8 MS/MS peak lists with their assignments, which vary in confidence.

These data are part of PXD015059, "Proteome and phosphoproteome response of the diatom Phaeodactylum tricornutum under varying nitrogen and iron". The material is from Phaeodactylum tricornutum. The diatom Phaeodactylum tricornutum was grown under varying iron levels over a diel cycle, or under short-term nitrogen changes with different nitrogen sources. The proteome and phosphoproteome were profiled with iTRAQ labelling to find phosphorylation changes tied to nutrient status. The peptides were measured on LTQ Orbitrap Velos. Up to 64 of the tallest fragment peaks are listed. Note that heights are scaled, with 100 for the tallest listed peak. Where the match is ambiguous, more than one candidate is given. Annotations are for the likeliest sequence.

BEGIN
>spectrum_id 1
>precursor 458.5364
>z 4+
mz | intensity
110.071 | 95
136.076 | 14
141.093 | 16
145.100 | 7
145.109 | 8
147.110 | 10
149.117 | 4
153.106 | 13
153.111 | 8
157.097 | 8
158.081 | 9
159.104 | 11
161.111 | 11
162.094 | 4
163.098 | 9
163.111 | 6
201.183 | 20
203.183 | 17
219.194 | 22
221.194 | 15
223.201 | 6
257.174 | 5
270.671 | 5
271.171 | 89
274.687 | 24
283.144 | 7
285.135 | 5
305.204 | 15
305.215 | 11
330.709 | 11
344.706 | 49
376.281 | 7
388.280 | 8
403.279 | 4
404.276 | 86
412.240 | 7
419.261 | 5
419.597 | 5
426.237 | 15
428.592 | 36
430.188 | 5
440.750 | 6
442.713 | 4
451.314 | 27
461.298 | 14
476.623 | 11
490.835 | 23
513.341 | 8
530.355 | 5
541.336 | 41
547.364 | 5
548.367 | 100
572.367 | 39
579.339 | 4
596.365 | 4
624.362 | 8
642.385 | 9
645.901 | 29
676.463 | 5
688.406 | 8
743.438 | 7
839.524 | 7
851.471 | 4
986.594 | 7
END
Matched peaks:
| m/z | ion |
|---|---|
| 451.31 | y1 |
| 548.37 | y2 |
| 274.69 | y2^2 |
| 490.84 | y3^2 |
| 572.37 | y4^2 |
| 645.90 | y5^2 |
| 476.62 | y6^3 |
| 404.28 | b1 |
| 541.34 | b2 |
| 271.17 | b2^2 |
| 688.41 | b3 |
| 344.71 | b3^2 |
| 851.47 | b4 |
| 426.24 | b4^2 |
| 642.39 | b5^2 |
| 428.59 | b5^3 |
| 530.36 | y2-H2O |
| 376.28 | a1 |
| 513.34 | a2 |
| 285.14 | internal-HF |
| 596.37 | internal-YK(itraq8) |
| 743.44 | internal-FYK(itraq8) |
| 110.07 | Imm-H |
| 136.08 | Imm-Y |
| 305.22 | tag ion |
Interpretation: (itraq8)-VHFYK(itraq8)PK(itraq8) (0.99)
Backbone bonds with an ion: 6 of 6

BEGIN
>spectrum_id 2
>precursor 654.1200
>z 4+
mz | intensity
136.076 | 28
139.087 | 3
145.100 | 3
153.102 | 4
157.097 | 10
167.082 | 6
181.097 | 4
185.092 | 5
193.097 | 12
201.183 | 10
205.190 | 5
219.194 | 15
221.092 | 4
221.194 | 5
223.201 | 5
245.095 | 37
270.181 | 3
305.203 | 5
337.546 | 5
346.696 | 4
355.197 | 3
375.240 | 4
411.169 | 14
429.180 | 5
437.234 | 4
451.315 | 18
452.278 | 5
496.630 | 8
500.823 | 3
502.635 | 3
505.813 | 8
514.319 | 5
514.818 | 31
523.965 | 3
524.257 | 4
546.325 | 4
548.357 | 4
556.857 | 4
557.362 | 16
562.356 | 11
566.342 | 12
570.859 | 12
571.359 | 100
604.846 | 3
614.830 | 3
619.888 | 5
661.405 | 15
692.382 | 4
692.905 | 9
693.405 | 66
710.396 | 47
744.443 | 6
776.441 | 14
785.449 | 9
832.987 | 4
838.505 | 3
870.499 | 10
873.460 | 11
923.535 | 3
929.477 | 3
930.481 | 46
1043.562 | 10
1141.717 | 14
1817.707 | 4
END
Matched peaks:
| m/z | ion |
|---|---|
| 451.32 | y1 |
| 566.34 | y2 |
| 710.40 | y4 |
| 873.46 | y5 |
| 437.23 | y5^2 |
| 930.48 | y6 |
| 1043.56 | y7 |
| 452.28 | b1 |
| 514.82 | b4^2 |
| 1141.72 | b5 |
| 571.36 | b5^2 |
| 619.89 | b6^2 |
| 693.41 | b7^2 |
| 785.45 | b9^2 |
| 870.50 | b11^2 |
| 692.38 | y4-H2O |
| 346.70 | y4-H2O^2 |
| 505.81 | b4-H2O^2 |
| 562.36 | b5-H2O^2 |
| 776.44 | b9-H2O^2 |
| 832.99 | b10-H2O^2 |
| 157.10 | internal-PS-CO |
| 167.08 | internal-PS-H2O |
| 185.09 | internal-PS |
| 193.10 | internal-GY-CO |
| 221.09 | internal-GY |
| 245.10 | internal-PM(ox) |
| 355.20 | internal-GSIP |
| 429.18 | internal-PM(ox)PS |
| 136.08 | Imm-Y |
Interpretation: (itraq8)-FK(itraq8)GSIPM(ox)PSIGYGSDK(itraq8) isolated at M+1 (0.98)
Backbone bonds with an ion: 11 of 15

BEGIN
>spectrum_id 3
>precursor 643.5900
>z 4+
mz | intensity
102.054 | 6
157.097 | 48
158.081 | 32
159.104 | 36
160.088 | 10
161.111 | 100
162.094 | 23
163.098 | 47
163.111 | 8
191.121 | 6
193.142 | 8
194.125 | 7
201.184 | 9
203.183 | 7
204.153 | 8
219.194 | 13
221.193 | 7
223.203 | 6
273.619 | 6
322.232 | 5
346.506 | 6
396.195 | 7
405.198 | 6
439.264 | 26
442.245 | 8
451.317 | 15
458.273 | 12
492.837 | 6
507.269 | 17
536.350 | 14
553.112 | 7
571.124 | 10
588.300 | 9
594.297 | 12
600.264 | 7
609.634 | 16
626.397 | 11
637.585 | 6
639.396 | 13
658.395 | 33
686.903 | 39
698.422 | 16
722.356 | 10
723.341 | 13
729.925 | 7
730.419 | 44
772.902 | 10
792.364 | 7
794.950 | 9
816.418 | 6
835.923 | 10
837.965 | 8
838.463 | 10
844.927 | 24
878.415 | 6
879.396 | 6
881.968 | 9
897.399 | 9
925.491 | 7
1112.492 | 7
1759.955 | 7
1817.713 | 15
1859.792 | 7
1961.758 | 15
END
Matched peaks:
| m/z | ion |
|---|---|
| 451.32 | y1 |
| 492.84 | y3^2 |
| 536.35 | y4^2 |
| 658.40 | y6^2 |
| 439.26 | y6^3 |
| 686.90 | y7^2 |
| 458.27 | y7^3 |
| 730.42 | y8^2 |
| 794.95 | y9^2 |
| 838.46 | y10^2 |
| 881.97 | y11^2 |
| 925.49 | y12^2 |
| 507.27 | b2 |
| 594.30 | b3 |
| 722.36 | b4 |
| 1112.49 | b8 |
| 626.40 | y6-CH4SO^2 |
| 698.42 | y8-CH4SO^2 |
| 792.36 | b5-NH3 |
| 878.42 | b6-H2O |
| 879.40 | b6-NH3 |
Interpretation: (itraq8)-SDSQSSSQ(deam)SGPM(ox)STK(itraq8)K(itraq8) (0.70); (itraq8)-SDSQ(deam)SSSQSGPM(ox)STK(itraq8)K(itraq8) (0.10); (itraq8)-SDSQSSSQSGPM(ox)STK(itraq8)K(itraq8) isolated at M+1 (0.05)
The extra dalton could be deamidation or an isotope peak.

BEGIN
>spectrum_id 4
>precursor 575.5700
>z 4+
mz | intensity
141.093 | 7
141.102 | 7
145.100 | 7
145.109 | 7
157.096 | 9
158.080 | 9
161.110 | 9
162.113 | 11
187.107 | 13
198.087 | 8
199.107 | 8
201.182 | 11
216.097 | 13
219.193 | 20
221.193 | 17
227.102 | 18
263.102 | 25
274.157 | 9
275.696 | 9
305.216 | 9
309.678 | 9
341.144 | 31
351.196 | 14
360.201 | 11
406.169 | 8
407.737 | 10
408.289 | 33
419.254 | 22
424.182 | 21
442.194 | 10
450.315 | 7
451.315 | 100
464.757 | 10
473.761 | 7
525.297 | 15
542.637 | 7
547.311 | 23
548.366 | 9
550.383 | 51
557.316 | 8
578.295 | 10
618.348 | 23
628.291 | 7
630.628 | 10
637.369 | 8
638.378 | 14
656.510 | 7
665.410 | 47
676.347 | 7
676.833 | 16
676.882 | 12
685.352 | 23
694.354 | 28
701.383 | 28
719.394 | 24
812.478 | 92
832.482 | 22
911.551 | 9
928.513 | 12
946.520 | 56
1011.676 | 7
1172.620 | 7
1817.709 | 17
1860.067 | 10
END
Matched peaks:
| m/z | ion |
|---|---|
| 451.32 | y1 |
| 550.38 | y2 |
| 275.70 | y2^2 |
| 665.41 | y3 |
| 812.48 | y4 |
| 911.55 | y5 |
| 419.25 | b1 |
| 547.31 | b2 |
| 618.35 | b3 |
| 719.39 | b4 |
| 832.48 | b5 |
| 946.52 | b6 |
| 1172.62 | b8 |
| 701.38 | b4-H2O |
| 928.51 | b6-H2O |
| 198.09 | internal-NT-H2O |
| 199.11 | internal-PE-CO |
| 216.10 | internal-NT |
| 227.10 | internal-PE |
| 263.10 | internal-FD |
| 341.14 | internal-NPE |
| 442.19 | internal-PENT |
| 305.22 | tag ion |
Interpretation: (itraq8)-NQATINPENTVFDVK(itraq8) isolated at M+1 (0.99)
Backbone bonds with an ion: 12 of 14

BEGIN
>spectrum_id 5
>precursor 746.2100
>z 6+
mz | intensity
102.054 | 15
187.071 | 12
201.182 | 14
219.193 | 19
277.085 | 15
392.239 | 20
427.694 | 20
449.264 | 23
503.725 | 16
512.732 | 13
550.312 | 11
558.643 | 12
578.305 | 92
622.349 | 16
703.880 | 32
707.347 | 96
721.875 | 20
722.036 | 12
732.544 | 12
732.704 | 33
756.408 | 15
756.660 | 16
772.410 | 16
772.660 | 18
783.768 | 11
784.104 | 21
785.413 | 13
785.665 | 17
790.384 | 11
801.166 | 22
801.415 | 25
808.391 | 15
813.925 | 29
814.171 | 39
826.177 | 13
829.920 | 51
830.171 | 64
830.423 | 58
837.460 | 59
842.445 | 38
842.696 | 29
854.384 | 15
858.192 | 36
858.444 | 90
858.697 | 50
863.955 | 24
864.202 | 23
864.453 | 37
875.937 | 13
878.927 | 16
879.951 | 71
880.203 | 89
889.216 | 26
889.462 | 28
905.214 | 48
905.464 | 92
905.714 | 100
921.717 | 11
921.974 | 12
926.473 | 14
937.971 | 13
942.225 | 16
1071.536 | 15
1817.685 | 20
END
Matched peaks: no assignments
Interpretation: unknown

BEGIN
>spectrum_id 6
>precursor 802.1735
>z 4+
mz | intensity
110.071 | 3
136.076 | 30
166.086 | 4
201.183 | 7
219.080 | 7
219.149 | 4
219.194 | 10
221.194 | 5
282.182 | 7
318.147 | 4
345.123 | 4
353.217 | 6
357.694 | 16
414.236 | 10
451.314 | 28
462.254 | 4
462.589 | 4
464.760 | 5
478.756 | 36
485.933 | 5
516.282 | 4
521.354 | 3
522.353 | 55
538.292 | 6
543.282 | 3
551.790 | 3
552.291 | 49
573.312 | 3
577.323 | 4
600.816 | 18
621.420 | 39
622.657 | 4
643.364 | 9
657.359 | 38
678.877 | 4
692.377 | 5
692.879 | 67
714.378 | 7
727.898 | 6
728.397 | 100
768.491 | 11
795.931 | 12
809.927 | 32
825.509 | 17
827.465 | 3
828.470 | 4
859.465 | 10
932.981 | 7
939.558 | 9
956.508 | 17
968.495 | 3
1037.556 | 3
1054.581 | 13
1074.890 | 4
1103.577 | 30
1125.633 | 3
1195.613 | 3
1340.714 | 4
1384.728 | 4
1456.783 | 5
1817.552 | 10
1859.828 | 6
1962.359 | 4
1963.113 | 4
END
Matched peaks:
| m/z | ion |
|---|---|
| 451.31 | y1 |
| 522.35 | y2 |
| 621.42 | y3 |
| 768.49 | y4 |
| 825.51 | y5 |
| 939.56 | y6 |
| 1054.58 | y7 |
| 1340.71 | y11 |
| 577.32 | b3 |
| 714.38 | b4 |
| 357.69 | b4^2 |
| 827.47 | b5 |
| 414.24 | b5^2 |
| 956.51 | b6 |
| 478.76 | b6^2 |
| 1103.58 | b7 |
| 552.29 | b7^2 |
| 600.82 | b8^2 |
| 657.36 | b9^2 |
| 692.88 | b10^2 |
| 728.40 | b11^2 |
| 809.93 | b12^2 |
| 859.47 | b13^2 |
| 932.98 | b14^2 |
| 968.50 | b15^2 |
| 1037.56 | y7-NH3 |
| 1195.61 | y9-NH3 |
| 543.28 | b7-H2O^2 |
| 219.08 | internal-M(ox)A |
| 282.18 | internal-PLA |
| 318.15 | internal-VM(ox)A |
| 353.22 | internal-PLAA |
| 516.28 | internal-PLAAY |
| 110.07 | Imm-H |
| 136.08 | Imm-Y |
| 828.47 | b5 isotope |
Interpretation: (itraq8)-NTGHLEFPLAAYVM(ox)AGSADNGFVAK(itraq8) isolated at M+1 (0.99)
Backbone bonds with an ion: 20 of 24

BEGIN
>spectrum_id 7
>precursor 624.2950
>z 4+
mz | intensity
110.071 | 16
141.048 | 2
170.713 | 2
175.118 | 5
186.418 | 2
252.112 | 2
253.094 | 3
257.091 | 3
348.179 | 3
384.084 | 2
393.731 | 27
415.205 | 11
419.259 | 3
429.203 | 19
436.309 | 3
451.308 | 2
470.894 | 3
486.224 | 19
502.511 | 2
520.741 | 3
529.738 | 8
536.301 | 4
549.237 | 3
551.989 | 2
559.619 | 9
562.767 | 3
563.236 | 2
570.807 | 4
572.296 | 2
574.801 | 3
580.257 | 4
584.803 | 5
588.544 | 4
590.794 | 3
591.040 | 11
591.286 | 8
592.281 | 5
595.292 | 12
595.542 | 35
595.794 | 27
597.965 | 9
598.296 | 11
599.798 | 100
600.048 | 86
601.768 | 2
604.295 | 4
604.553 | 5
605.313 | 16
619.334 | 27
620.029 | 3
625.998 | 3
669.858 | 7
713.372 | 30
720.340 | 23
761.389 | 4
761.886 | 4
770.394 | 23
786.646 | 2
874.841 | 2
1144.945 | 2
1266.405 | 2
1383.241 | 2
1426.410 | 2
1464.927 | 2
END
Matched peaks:
| m/z | ion |
|---|---|
| 175.12 | y1 |
| 393.73 | y6^2 |
| 536.30 | y9^2 |
| 592.28 | y15^3 |
| 419.26 | b1 |
| 605.31 | b3 |
| 720.34 | b4 |
| 429.20 | b5^2 |
| 486.22 | b6^2 |
| 529.74 | b7^2 |
| 580.26 | b8^2 |
| 570.81 | y10-H3PO4^2 |
| 619.33 | y11-H3PO4^2 |
| 669.86 | y12-H3PO4^2 |
| 713.37 | y13-H3PO4^2 |
| 770.39 | y14-H3PO4^2 |
| 520.74 | b7-H2O^2 |
| 599.80 | precursor-H3PO4^4 |
| 620.03 | precursor-NH3^4 |
| 252.11 | internal-HN |
| 253.09 | internal-DH |
| 110.07 | Imm-H |
| 600.05 | precursor-H3PO4^4 isotope |
Interpretation: (itraq8)-NADDHNSTPS(ph)IGDVNELRR (0.98)
Backbone bonds with an ion: 10 of 18

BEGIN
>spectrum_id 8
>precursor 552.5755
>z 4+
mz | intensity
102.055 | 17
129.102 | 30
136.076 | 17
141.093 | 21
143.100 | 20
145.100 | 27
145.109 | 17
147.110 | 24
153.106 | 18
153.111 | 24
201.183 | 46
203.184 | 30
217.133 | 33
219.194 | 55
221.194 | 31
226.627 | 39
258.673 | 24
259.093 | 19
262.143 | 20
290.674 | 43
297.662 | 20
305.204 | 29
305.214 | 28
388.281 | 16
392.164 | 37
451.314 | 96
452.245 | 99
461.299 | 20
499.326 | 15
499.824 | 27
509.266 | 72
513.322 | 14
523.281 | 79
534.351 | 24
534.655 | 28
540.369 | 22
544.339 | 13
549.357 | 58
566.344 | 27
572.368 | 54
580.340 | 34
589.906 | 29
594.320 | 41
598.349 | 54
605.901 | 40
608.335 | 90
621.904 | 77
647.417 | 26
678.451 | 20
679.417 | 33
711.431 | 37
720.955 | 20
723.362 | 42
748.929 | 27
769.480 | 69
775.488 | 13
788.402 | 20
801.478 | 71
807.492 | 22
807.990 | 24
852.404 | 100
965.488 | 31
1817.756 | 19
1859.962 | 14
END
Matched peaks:
| m/z | ion |
|---|---|
| 451.31 | y1 |
| 598.35 | y2 |
| 711.43 | y3 |
| 572.37 | y4^2 |
| 621.90 | y5^2 |
| 678.45 | y6^2 |
| 807.49 | y8^2 |
| 452.25 | b1 |
| 523.28 | b2 |
| 594.32 | b3 |
| 723.36 | b4 |
| 852.40 | b5 |
| 965.49 | b6 |
| 748.93 | b8^2 |
| 534.35 | y2-CH4SO |
| 580.34 | y2-H2O |
| 540.37 | y4-CH4SO^2 |
| 589.91 | y5-CH4SO^2 |
| 775.49 | y8-CH4SO^2 |
| 788.40 | b5-CH4SO |
| 102.06 | Imm-E |
| 305.21 | tag ion |
| 807.99 | y8^2 isotope |
Interpretation: (itraq8)-M(ox)AAEEIVK(itraq8)LM(ox)K(itraq8) (0.99)
Backbone bonds with an ion: 10 of 10